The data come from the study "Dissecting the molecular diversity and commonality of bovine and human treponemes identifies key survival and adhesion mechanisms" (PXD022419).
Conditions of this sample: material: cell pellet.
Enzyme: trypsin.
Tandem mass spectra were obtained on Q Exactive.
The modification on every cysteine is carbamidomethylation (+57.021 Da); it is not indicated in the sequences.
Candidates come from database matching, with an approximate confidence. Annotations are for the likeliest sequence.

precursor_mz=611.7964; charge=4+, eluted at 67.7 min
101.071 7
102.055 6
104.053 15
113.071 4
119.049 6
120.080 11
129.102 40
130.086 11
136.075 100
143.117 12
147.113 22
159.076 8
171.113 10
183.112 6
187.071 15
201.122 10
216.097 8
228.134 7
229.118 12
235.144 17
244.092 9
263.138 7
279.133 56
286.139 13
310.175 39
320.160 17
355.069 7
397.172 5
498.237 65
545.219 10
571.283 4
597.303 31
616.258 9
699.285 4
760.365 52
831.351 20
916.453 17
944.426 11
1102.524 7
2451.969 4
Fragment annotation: 147.11 is y1 +K, 310.18 is y2 +Y, 498.24 is y4 +GM, 597.30 is y5 +V, 760.37 is y6 +Y, 916.45 is y8 +GV, 1102.52 is y10 +DA, 545.22 is b5, 616.26 is b6 +A, 831.35 is b8 +TN, 944.43 is b9 +L, 129.10 is y1-H2O, 130.09 is y1-NH3, 699.29 is b7-H2O, 143.12 is internal-GL-CO, 159.08 is internal-DA-CO, 171.11 is internal-GL, 187.07 is internal-DA, 201.12 is internal-VE-CO, 216.10 is internal-TN, 228.13 is internal-NL, 229.12 is internal-VE, 235.14 is internal-VY-CO, 244.09 is internal-DAG, 263.14 is internal-VY, 286.14 is internal-VEG, 320.16 is internal-GVY, 102.06 is imm. E, 104.05 is imm. M, 136.08 is imm. Y
Likeliest peptide: GDKEDATNLVEGLDAGVYVGMYK
Certainty: 0.99
Mods: none
Formula: C106H166N26O38S
Calculated monoisotopic mass: 2443.1577 Da
Error: -0.5 ppm
Cleavages seen: 11 of 22
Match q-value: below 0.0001
Measured neutral mass: 2443.156 Da
Order not fixed by the main ion series: G1-D5, T7-N8, V10-L13, D14-A15, G16-V17, G20-M21